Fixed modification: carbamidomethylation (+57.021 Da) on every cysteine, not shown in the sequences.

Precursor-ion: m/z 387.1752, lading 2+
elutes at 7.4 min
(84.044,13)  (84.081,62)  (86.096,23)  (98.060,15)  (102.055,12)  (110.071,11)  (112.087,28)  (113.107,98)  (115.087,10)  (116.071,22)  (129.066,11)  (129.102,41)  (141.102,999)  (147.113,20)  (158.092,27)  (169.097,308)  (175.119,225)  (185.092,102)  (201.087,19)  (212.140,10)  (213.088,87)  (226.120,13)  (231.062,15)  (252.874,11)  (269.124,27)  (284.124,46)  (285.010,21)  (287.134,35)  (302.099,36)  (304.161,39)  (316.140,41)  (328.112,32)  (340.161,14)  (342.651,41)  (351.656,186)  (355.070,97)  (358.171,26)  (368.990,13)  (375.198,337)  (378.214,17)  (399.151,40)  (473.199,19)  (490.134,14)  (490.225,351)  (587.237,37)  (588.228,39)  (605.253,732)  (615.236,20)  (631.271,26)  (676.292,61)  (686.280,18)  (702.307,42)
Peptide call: (+26)-AADDAER
Match confidence: 0.80
Neutral mass: 772.336 Da
Explained peaks: 175.119 [y1 +R], 304.161 [y2 +E], 375.198 [y3 +A], 490.225 [y4 +D], 605.253 [y5 +D], 676.292 [y6 +A], 98.060 [b1 +(+26)-A], 169.097 [b2 +A], 284.124 [b3 +D], 399.151 [b4 +D], 158.092 [y1-NH3], 287.134 [y2-NH3], 358.171 [y3-NH3], 473.199 [y4-NH3], 587.237 [y5-H2O], 588.228 [y5-NH3], 141.102 [a2], 201.087 [internal-AE], 231.062 [internal-DD], 302.099 [internal-ADD], 84.044 [E-H2O immonium], 102.055 [E immonium], 112.087 [R-NH3 immonium]

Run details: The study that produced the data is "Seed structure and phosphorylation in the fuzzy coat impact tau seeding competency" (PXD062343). Species sampled: Homo sapiens. Sample conditions: treatment: GSK3 beta + SAPK4 (MAPK13) + CK1 delta kinases. Peptides were generated by digestion with trypsin. Which instrument and fragmentation? Orbitrap Exploris 480 and HCD.